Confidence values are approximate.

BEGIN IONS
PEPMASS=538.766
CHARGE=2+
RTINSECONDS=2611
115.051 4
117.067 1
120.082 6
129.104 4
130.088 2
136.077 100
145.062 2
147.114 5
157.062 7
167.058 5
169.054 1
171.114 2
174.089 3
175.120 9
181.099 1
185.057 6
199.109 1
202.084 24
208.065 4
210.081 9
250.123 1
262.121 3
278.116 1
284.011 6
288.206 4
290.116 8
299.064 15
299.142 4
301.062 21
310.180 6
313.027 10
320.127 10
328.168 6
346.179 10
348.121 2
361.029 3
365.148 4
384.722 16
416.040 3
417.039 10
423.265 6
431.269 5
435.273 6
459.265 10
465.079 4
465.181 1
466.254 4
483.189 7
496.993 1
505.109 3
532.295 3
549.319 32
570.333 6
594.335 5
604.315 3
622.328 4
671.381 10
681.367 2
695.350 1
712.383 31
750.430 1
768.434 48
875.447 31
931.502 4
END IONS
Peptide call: SNYYNFLR
Probability correct: 99%
Modified residues: none | Calculated mass: 1075.5087 Da | Backbone bonds with an ion: 6 of 7 | Species: Homo sapiens | Residues the ladder does not order: S1-N2
Peak assignments: 120.082 (Imm-F); 136.077 (Imm-Y); 174.089 (a2); 175.120 (y1); 185.057 (b2-NH3); 202.084 (b2); 250.123 (internal NY-CO); 262.121 (internal NF); 278.116 (internal NY); 288.206 (y2); 348.121 (b3-NH3); 365.148 (b3); 435.273 (y3); 532.295 (y4-NH3); 549.319 (y4); 695.350 (y5-NH3); 712.383 (y5); 875.447 (y6)

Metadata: Organism(s): Homo sapiens. Method used for fragmentation: HCD.